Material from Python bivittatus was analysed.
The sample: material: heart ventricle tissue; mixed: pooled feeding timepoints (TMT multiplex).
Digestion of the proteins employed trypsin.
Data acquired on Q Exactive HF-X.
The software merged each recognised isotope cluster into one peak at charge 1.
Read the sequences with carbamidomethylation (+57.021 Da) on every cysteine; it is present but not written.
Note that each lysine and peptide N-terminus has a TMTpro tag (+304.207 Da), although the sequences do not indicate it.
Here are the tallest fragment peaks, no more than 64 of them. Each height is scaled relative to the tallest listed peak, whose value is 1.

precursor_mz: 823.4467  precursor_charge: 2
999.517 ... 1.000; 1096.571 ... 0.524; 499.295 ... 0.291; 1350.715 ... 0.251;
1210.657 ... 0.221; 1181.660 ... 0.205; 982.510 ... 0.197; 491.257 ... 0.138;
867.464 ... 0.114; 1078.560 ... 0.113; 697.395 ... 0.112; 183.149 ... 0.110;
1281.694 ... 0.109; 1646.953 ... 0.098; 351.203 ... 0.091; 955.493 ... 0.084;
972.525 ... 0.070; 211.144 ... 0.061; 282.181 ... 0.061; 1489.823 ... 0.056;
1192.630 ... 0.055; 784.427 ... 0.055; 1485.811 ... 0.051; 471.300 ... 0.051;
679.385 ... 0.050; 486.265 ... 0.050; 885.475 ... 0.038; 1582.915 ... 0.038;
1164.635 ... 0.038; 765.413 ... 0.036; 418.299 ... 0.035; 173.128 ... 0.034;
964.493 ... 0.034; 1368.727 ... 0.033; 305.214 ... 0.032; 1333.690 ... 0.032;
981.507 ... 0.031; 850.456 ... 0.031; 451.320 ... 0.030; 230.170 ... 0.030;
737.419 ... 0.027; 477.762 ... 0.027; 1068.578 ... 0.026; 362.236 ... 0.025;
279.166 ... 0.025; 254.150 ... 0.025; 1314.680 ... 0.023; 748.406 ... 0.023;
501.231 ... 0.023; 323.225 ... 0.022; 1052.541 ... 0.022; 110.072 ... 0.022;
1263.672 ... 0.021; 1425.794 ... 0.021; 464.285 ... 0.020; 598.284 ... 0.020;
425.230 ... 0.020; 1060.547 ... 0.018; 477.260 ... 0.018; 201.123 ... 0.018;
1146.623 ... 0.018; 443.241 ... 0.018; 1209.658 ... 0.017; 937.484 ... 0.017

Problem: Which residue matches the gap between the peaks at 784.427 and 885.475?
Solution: The spacing comes out at 101.048. That corresponds to threonine (T), residue mass 101.048.

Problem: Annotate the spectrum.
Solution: 362.236 is b1 +G | 499.295 is b2 +H | 697.395 is b4 +PT | 784.427 is b5 +S | 885.475 is b6 +T | 443.241 is b6(2+) | 999.517 is b7 +N | 1096.571 is b8 +P | 1209.658 is b9 +I | 679.385 is b4-H2O | 867.464 is b6-H2O | 981.507 is b7-H2O | 491.257 is b7-H2O(2+) | 1078.560 is b8-H2O | 1192.630 is b9-NH3 | 1263.672 is b10-NH3 | 471.300 is a2 | 1068.578 is a8 | 1181.660 is a9 | 173.128 is int(SI-CO) | 183.149 is int(PI-CO) | 201.123 is int(SI) | 211.144 is int(PI) | 282.181 is int(PIA) | 501.231 is int(PTSTN) | 598.284 is int(PTSTNP) | 110.072 is imm(H) | 305.214 is tag ion

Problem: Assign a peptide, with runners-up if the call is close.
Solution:
* GHPTSTNPIASIF | confident, 99%